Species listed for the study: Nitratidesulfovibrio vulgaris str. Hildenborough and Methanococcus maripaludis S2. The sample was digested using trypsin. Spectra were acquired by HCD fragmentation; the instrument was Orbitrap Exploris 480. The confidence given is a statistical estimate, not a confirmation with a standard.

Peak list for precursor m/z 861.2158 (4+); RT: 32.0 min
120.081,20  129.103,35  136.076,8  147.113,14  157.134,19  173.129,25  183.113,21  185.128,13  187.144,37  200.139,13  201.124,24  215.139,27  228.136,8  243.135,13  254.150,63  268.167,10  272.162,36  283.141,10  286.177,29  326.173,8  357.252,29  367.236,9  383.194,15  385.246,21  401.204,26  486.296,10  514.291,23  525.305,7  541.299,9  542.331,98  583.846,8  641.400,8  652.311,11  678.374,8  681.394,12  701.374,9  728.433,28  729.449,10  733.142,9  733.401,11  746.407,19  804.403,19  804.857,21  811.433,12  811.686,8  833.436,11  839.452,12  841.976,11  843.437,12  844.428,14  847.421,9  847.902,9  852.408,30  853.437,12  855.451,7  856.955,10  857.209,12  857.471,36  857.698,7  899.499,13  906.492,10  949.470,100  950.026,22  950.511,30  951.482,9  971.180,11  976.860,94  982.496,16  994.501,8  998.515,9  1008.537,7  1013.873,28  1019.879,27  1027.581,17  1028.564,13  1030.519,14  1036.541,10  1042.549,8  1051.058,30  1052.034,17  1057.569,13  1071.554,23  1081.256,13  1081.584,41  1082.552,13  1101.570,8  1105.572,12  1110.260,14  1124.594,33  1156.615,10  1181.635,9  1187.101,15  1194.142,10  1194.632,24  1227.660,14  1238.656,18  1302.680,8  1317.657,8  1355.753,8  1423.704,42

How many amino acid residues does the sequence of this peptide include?
Residues: 32.

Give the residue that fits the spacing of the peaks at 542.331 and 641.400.
The spacing of 99.069 matches valine (V), whose residue mass is 99.068.

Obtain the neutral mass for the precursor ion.
A neutral mass of 3440.834 Da follows from (m/z − 1.00728) × 4.

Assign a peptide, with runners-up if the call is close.
LSAIEPVEKNIFAMSEAQKKAEGIESVPANLK [very high]

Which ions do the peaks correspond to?
147.113 y1
542.331 y5
641.400 y6
728.433 y7
857.471 y8
1027.581 y10
1156.615 y11
1227.660 y12
1355.753 y13
678.374 y13²⁺
841.976 y16²⁺
906.492 y17²⁺
950.026 y18²⁺
1051.058 y20²⁺
1124.594 y21²⁺
976.860 y27³⁺
1019.879 y28³⁺
1057.569 y29³⁺
1081.256 y30³⁺
1110.260 y31³⁺
201.124 b2
272.162 b3
385.246 b4
514.291 b5
839.452 b8
1081.584 b10
541.299 b10²⁺
129.103 y1-H2O
525.305 y5-NH3
1042.549 y20-NH3²⁺
183.113 b2-H2O
254.150 b3-H2O
367.236 b4-H2O
950.511 b9-NH3
173.129 a2
357.252 a4
486.296 a5
856.955 precursor-NH3⁴⁺
157.134 AI-CO internal
185.128 AI internal
200.139 KA internal
215.139 IE-CO internal
228.136 NI internal
243.135 IE internal
268.167 VPA internal
283.141 PAN internal
326.173 EPV internal
401.204 SAIE internal
681.394 PVEKNI internal
120.081 imm F
857.209 precursor-NH3⁴⁺ M+1

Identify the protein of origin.
Glutamine synthetase (glnA, O59648, Methanococcus maripaludis), residues 365 to 396.

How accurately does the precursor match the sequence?
The calculated value is m/z 861.2129, and the resulting error is +3.4 ppm.

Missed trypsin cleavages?
Count: 3. Location: after K9, K19 and K20.

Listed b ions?
b2, b3, b4, b5, b8 and b10.